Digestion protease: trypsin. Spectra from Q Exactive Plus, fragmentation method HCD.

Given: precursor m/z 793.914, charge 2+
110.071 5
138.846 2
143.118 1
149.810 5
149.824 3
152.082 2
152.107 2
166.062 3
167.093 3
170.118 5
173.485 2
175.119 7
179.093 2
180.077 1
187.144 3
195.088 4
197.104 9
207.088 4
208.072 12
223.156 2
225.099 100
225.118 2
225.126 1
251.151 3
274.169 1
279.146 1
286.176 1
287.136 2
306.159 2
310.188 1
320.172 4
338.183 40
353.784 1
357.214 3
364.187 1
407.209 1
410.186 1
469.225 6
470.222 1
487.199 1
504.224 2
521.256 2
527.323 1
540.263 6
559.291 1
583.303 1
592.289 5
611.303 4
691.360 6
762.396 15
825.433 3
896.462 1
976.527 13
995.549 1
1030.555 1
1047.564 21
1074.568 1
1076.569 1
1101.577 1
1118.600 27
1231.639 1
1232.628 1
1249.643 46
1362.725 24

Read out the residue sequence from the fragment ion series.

The precursor at m/z 793.914, charge 2+, has a neutral mass of 1585.813 Da.

Beginning at water plus a proton (19.018), read the y ions from the C-terminus:
y1 175.119: +156.101 = R
y2 306.159: +131.040 = M
y3 407.209: +101.050 = T
y4 521.256: +114.047 = N
y5 592.289: +71.033 = A
y6 691.360: +99.071 = V
y7 762.396: +71.036 = A
y 976.527: +214.131 = a gap that fits L/I + T (order open)
y 1047.564: +71.037 = A
y 1118.600: +71.036 = A
y 1249.643: +131.043 = M
y 1362.725: +113.082 = L/I
What remains between the final y ion and the whole peptide (MH+)? 224.10 = a gap that fits H + S (order open)

The b-ion series, read from the N-terminus, with a start of 1.007 (one proton):
b2 225.099: +224.092 = a gap that fits H + S (order open)
b3 338.183: +113.084 = L/I
b4 469.225: +131.042 = M
b5 540.263: +71.038 = A
b6 611.303: +71.040 = A
b 825.433: +214.130 = a gap that fits L/I + T (order open)
b 896.462: +71.029 = A
b 995.549: +99.087 = V

From these steps alone: [224.092]LMAA[214.130]AVANTMR. I and L are not distinguished.

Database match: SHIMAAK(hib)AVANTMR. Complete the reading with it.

224.092 Da is SH, whose residues add up to 224.091.
214.130 Da is K(hib), whose residues add up to 214.132.
Its calculated mass is 1585.807 Da, and the precursor gives 1585.813.

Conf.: highly likely
Annotated peaks: 110.07: immonium H; 175.12: y(1); 197.10: a(2); 207.09: b(2)-H2O; 223.16: int(HI-CO); 225.10: b(2); 251.15: int(HI); 286.18: int(AK(hib)); 287.14: int(ANT); 306.16: y(2); 310.19: a(3); 320.17: b(3)-H2O; 338.18: b(3); 357.21: int(AAK(hib)); 407.21: y(3); 469.23: b(4); 504.22: y(4)-NH3; 521.26: y(4); 540.26: b(5); 583.30: a(6); 592.29: y(5); 611.30: b(6); 691.36: y(6); 762.40: y(7); 825.43: b(7); 896.46: b(8); 976.53: y(8); 995.55: b(9); 1047.56: y(9); 1101.58: y(10)-NH3; 1118.60: y(10); 1231.64: y(11)-H2O; 1232.63: y(11)-NH3; 1249.64: y(11); 1362.73: y(12)